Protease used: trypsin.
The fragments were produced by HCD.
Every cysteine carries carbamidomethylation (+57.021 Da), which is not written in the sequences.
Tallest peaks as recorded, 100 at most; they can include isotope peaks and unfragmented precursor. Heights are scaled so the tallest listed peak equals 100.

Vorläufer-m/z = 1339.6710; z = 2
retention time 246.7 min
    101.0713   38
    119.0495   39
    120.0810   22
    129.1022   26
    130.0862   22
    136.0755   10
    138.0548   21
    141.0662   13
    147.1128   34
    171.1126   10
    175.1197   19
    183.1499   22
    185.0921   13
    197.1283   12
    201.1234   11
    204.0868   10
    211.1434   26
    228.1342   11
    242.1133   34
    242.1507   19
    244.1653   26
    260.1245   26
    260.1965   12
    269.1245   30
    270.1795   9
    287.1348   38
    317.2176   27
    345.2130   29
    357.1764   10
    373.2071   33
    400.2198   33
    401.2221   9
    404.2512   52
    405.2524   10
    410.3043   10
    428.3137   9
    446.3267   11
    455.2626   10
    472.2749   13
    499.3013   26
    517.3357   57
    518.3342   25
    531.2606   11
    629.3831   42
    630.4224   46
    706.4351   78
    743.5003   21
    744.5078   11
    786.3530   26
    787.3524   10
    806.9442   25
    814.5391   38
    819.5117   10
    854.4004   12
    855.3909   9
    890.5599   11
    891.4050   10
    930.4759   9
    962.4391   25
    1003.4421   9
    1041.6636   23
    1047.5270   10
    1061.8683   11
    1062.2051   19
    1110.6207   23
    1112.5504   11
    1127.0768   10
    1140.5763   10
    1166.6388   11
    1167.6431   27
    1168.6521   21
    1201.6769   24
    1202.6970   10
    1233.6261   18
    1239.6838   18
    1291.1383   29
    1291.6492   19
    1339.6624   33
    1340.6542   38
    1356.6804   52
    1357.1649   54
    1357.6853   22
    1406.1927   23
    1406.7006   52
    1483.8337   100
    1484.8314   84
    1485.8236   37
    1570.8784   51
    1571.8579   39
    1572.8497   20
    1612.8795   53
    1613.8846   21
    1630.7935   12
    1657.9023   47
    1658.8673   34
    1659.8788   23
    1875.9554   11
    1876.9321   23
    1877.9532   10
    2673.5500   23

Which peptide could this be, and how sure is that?
GTQLMNGTSMSSPNACGGIALILSGLK
Chance of being right: 99%
Runners-up: none found

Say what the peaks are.
y_15+ 1483.8337; y_15+ isotope 1484.8314; y_5+ 517.3357; y_4+ 404.2512; y_16+ 1570.8784; y_17+ 1657.9023; y_6+ 630.4224; y_8+ 814.5391; b_3+ 287.1348; immonium Q 101.0713; y_15+ 2nd isotope 1485.8236; y_1+ 147.1128; precursor++ 1339.6624; b_4+ 400.2198; b_3-H2O+ 269.1245; y_3+ 317.2176; b_8-NH3+ 786.3530; y_1-H2O+ 129.1022; y_5+ isotope 518.3342; y_12+ 1201.6769; y_11+ 1041.6636; y_1-NH3+ 130.0862; y_7+ 743.5003; int(GIA) 242.1507; b_2-H2O+ 141.0662; y_2+ 260.1965; int(GGI) 228.1342; b_5+ 531.2606; y_19+ 1875.9554; y_7+ isotope 744.5078; b_8-NH3+ isotope 787.3524; y_4+ isotope 405.2524; b_10-H2O+ 1003.4421; b_4+ isotope 401.2221

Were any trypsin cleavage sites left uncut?
No missed sites.

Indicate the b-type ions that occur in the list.
b3, b4 and b5.